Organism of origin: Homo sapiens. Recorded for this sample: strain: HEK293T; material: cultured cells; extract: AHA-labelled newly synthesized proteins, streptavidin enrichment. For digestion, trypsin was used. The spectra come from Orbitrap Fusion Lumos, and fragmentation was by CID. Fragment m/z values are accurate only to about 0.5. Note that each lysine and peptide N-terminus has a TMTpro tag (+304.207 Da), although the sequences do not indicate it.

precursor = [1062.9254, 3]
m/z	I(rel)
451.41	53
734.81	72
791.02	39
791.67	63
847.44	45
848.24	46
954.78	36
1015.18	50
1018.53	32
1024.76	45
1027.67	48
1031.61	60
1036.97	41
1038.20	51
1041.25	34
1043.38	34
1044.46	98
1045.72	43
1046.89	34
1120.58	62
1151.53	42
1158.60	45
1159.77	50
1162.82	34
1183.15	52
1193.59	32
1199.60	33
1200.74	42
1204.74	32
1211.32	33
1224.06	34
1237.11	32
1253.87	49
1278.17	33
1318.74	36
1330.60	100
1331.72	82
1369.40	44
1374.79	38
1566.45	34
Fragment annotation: y1 at 451.41; b10++ at 734.81; b11++ at 791.02; b12++ at 847.44; y14++ at 1015.18; b6 at 1045.72; b6 isotope at 1046.89; b7 at 1158.60; y8 at 1330.60; y8 isotope at 1331.72
Ranking:
#1 ITFDYTLPLVLLYPYEQAQYK | tentative, 60%
Neutral mass: 3185.754 Da